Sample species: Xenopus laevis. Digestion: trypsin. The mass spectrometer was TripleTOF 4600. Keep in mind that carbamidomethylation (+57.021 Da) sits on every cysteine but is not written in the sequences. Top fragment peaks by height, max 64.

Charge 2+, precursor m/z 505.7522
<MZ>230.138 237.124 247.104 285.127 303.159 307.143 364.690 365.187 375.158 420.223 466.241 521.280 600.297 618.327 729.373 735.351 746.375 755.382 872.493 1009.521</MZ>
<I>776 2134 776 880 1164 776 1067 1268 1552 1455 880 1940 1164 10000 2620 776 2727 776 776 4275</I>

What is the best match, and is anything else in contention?
1. YTQPTICK 99%

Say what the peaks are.
y2 (307.143), y3 (420.223), y4 (521.280), y5 (618.327), y6 (746.375), y6-NH3 (729.373), y6-H2O 2+ (364.690), b2-H2O (247.104), a2 (237.124), a3 (365.187)

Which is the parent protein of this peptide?
Maternal DNA replication licensing factor mcm6 (mmcm6, Q5FWY4), residues 176 to 183; number of other genes with the same peptide: 1.

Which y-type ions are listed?
y2, y3, y4, y5 and y6.

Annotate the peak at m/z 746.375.
The peak at m/z 746.375 belongs to y6, i.e. the last 6 residues (QPTICK), charge 1+.